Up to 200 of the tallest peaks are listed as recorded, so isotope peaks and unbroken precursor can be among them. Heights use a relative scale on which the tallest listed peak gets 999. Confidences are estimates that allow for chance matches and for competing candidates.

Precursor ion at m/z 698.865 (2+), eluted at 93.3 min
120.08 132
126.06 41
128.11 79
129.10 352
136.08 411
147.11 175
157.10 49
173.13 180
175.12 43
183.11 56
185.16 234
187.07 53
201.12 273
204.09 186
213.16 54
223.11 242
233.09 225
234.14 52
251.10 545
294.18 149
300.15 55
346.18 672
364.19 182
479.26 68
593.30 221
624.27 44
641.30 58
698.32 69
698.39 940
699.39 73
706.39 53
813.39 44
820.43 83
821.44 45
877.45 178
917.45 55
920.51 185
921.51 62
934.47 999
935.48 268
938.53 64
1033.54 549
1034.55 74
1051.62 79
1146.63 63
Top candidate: YSIVGGNINNAFK
Confidence: confident
Also possible: nothing close
Formula: C63H97N17O19 | Explained intensity: 76% | Stretches of unproven order: Y1-S2, N10-A11
Ions assigned: [(147.11, "y1 +K"), (294.18, "y2 +F"), (479.26, "y4 +NA"), (593.30, "y5 +N"), (706.39, "y6 +I"), (820.43, "y7 +N"), (877.45, "y8 +G"), (934.47, "y9 +G"), (1033.54, "y10 +V"), (1146.63, "y11 +I"), (251.10, "b2 +YS"), (364.19, "b3 +I"), (129.10, "y1-18"), (917.45, "y9-17"), (233.09, "b2-18"), (346.18, "b3-18"), (223.11, "a2"), (157.10, "int. VG"), (173.13, "int. SI-28"), (183.11, "int. SI-18"), (185.16, "int. IV-28"), (201.12, "int. SI"), (213.16, "int. IV"), (120.08, "immonium F"), (136.08, "immonium Y"), (821.44, "y7 isotope"), (935.48, "y9 isotope"), (1034.55, "y10 isotope")]

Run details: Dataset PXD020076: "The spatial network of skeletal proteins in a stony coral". The sample originates from Stylophora pistillata. Sample details: material: skeleton (cleaned skeletal powder); treatment: BS3 cross-linking; extract: EDTA-soluble skeletal organic matrix. The digesting enzyme was trypsin. MS instrument: Q Exactive HF.